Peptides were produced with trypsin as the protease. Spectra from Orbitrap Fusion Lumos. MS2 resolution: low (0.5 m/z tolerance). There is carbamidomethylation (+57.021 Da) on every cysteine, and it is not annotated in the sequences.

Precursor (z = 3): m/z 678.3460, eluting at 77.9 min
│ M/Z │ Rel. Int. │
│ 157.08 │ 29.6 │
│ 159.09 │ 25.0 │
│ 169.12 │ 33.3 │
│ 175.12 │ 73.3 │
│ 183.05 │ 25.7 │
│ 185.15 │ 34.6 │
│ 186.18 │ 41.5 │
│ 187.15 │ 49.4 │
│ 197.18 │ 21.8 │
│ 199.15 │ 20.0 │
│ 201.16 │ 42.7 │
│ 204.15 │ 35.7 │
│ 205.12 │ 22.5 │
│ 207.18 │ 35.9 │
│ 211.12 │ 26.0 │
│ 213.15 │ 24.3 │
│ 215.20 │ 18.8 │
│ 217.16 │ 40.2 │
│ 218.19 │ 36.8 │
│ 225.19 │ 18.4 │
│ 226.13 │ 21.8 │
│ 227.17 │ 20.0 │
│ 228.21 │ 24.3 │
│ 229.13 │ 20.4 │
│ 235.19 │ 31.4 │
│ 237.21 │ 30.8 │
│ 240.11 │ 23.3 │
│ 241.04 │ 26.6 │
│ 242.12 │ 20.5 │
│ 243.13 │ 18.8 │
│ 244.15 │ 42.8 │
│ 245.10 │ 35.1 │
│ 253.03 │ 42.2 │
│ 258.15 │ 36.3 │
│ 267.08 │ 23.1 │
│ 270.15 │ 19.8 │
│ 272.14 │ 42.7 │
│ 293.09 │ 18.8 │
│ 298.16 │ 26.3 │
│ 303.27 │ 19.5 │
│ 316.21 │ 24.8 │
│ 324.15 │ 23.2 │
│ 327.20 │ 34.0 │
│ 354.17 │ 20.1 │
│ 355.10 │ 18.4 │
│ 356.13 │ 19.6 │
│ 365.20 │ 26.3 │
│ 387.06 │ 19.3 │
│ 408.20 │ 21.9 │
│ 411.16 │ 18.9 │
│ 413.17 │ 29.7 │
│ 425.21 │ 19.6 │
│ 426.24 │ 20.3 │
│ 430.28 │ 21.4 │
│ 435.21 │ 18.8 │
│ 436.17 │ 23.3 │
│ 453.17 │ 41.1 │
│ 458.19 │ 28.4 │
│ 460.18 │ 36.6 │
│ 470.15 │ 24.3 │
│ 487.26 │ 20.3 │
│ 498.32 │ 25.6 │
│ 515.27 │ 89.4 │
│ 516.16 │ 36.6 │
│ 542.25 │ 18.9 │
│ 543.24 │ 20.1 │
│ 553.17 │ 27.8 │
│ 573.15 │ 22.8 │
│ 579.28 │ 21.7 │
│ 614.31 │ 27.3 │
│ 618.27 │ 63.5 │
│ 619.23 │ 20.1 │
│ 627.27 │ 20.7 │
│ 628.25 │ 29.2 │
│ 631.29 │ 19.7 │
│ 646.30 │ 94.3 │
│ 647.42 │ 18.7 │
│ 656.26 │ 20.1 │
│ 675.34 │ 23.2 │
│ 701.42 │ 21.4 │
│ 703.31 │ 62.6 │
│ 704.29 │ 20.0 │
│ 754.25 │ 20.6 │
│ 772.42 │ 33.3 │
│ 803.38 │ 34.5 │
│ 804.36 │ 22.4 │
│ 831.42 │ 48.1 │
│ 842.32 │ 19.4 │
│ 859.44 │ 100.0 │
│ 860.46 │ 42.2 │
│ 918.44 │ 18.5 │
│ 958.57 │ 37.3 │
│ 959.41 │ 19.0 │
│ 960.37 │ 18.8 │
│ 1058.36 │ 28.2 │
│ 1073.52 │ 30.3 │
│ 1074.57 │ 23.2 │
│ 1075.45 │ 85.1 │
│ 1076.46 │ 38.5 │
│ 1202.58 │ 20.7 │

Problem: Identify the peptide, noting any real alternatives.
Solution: RVAMGMGQEDVSALREVGK (near certain, 99%)

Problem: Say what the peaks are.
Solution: 204.15 [y_2] | 303.27 [y_3] | 701.42 [y_6] | 772.42 [y_7] | 859.44 [y_8] | 958.57 [y_9] | 1073.52 [y_10] | 1202.58 [y_11] | 327.20 [b_3] | 458.19 [b_4] | 515.27 [b_5] | 258.15 [b_5²⁺] | 646.30 [b_6] | 703.31 [b_7] | 831.42 [b_8] | 1075.45 [b_10] | 631.29 [b_12²⁺] | 186.18 [y_2-H2O] | 628.25 [b_6-H2O] | 228.21 [a_2] | 487.26 [a_5] | 675.34 [a_7] | 430.28 [a_4 or y_8²⁺] | 516.16 [b_5 13C] | 647.42 [b_6 13C] | 704.29 [b_7 13C] | 860.46 [y_8 13C] | 959.41 [y_9 13C] | 1074.57 [y_10 13C] | 1076.46 [b_10 13C]